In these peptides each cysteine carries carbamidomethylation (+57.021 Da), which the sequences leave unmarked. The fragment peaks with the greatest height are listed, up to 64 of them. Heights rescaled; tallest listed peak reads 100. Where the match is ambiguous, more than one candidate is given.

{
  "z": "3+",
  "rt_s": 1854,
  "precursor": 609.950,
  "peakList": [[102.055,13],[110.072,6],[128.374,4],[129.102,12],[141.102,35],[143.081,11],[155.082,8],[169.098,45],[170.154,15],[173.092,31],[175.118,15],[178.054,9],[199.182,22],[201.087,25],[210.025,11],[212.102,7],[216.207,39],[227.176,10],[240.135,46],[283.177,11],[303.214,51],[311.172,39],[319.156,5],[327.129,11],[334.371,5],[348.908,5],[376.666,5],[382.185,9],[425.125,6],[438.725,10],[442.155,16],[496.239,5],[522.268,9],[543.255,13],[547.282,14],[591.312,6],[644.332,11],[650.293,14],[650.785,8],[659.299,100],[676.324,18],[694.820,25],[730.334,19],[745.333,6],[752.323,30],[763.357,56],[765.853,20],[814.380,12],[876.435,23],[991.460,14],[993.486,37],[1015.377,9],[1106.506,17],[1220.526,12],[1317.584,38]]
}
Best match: AEPAAAPNDDLSEEDKR
Reliability: confident
Could also be: none close
Mods: none
Formula: C74H118N22O32
Calculated mass: 1826.8282 Da
Explained intensity: 75%
Bonds covered: 14 of 16
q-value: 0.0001
Precursor neutral mass: 1826.828 Da
Peak annotations: 175.118 [y1]; 303.214 [y2]; 547.282 [y4]; 676.324 [y5]; 763.357 [y6]; 382.185 [y6²⁺]; 876.435 [y7]; 438.725 [y7²⁺]; 991.460 [y8]; 496.239 [y8²⁺]; 1106.506 [y9]; 1220.526 [y10]; 1317.584 [y11]; 659.299 [y11²⁺]; 694.820 [y12²⁺]; 730.334 [y13²⁺]; 765.853 [y14²⁺]; 814.380 [y15²⁺]; 543.255 [y15³⁺]; 201.087 [b2]; 745.333 [y6-H2O]; 650.293 [y11-H2O²⁺]; 650.785 [y11-NH3²⁺]; 173.092 [a2]; 141.102 [internal PA-CO]; 143.081 [internal AA]; 169.098 [internal PA]; 212.102 [internal PN]; 240.135 [internal PAA]; 311.172 [internal PAAA]; 327.129 [internal PND]; 442.155 [internal PNDD]; 522.268 [internal PAAAPN]; 102.055 [imm. E]

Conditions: The protein sample was treated with trypsin for digestion. Spectra were acquired by HCD fragmentation; the instrument was Q Exactive.